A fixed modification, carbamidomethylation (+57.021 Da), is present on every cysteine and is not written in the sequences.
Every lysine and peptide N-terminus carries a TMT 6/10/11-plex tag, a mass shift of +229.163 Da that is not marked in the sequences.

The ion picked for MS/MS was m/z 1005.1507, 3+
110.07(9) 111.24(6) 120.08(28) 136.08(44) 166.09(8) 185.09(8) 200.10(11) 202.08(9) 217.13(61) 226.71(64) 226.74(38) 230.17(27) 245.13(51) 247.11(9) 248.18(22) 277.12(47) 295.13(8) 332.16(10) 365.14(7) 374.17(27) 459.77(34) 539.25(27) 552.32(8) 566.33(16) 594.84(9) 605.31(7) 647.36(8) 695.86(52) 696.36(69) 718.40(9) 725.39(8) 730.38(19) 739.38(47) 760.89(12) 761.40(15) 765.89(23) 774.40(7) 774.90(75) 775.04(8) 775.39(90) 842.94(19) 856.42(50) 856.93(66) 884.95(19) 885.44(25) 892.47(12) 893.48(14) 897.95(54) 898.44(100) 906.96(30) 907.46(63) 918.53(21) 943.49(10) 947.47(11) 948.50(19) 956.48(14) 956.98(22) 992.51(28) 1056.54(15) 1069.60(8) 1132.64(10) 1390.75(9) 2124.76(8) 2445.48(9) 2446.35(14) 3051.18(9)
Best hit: SKEDGGVGSDSAYTVAQYNSPFEF
Confidence: very strong
Could also be: -
Chemical formula: C128[13C]8H199N29[15N]2O46; Share of listed intensity explained: 74%; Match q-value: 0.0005; Observed mass: 3012.430 Da; Specificity: one end was not made by the enzyme
Ion assignments: 166.09 = y1; 295.13 = y2; 539.25 = y4; 918.53 = b4; 459.77 = b4(2+); 566.33 = b7(2+); 594.84 = b8(2+); 1390.75 = b10; 695.86 = b10(2+); 739.38 = b11(2+); 774.90 = b12(2+); 856.42 = b13(2+); 906.96 = b14(2+); 956.48 = b15(2+); 277.12 = y2-H2O; 730.38 = b11-H2O(2+); 765.89 = b12-H2O(2+); 897.95 = b14-H2O(2+); 898.44 = b14-NH3(2+); 947.47 = b15-H2O(2+); 185.09 = SP internal; 200.10 = AQ internal; 202.08 = NS internal; 217.13 = PF-CO internal; 245.13 = PF internal; 332.16 = SPF internal; 365.14 = YNS internal; 374.17 = PFE internal; 120.08 = immonium F; 136.08 = immonium Y; 230.17 = whole tag; 696.36 = b10(2+) isotope; 775.39 = b12(2+) isotope; 856.93 = b13(2+) isotope; 907.46 = b14(2+) isotope; 956.98 = b15(2+) isotope

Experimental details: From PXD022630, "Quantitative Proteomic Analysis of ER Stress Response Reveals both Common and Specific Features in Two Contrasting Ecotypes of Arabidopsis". Species: Arabidopsis thaliana. Sample details: material: whole seedlings. Protease: trypsin. Instrument used: Q Exactive. Fragmentation used: HCD.